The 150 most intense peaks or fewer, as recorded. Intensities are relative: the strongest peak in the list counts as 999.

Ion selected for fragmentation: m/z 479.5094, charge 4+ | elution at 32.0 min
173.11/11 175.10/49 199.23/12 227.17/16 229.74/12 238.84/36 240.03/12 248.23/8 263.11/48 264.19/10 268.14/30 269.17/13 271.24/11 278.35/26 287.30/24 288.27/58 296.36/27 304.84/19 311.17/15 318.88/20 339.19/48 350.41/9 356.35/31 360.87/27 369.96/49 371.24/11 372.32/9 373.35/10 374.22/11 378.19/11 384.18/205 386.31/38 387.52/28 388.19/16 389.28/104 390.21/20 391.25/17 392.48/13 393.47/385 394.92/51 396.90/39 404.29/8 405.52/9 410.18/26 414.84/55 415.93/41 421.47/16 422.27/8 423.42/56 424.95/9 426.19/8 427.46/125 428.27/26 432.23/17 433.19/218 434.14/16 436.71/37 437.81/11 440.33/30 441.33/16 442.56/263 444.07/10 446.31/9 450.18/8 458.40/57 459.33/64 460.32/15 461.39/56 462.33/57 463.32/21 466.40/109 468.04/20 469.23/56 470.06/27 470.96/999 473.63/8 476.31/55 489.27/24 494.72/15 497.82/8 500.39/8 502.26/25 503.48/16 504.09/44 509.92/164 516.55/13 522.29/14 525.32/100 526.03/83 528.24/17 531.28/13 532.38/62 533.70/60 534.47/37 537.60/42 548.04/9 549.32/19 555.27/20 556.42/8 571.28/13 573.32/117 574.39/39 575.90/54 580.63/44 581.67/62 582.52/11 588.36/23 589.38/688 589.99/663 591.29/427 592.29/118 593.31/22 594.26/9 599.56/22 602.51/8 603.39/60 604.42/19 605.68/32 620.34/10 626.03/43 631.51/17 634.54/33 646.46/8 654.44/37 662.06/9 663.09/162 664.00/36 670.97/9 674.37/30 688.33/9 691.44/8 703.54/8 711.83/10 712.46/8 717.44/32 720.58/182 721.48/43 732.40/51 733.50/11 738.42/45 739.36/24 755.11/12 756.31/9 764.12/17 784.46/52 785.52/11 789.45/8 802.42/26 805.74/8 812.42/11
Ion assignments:
175.10: y1
288.27: y2
389.28: y3
390.21: y3 13C
393.47: b10+++
427.46: y10+++
442.56: b11+++
476.31: y4
509.92: b13+++
525.32: b9++
573.32: y5-H2O
589.38: b10++
591.29: y5
592.29: y5 13C
663.09: b11++
720.58: b12++
738.42: y6
739.36: y6 13C
Putative IDs: {"TARPPLREQQFN[Deamidated]STIR": "90%"}
PTMs: deamidation on N12
Stretches of unproven order: T1-L6, R7-Q9

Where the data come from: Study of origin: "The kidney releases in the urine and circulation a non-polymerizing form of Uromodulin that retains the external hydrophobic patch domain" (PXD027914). Species: Homo sapiens. The sample: method: Orbitrap Fusion Lumos, trypsin digest, CID. Enzyme: trypsin. Peptides were fragmented with CID. Expect fragment mass errors of up to 0.5 m/z.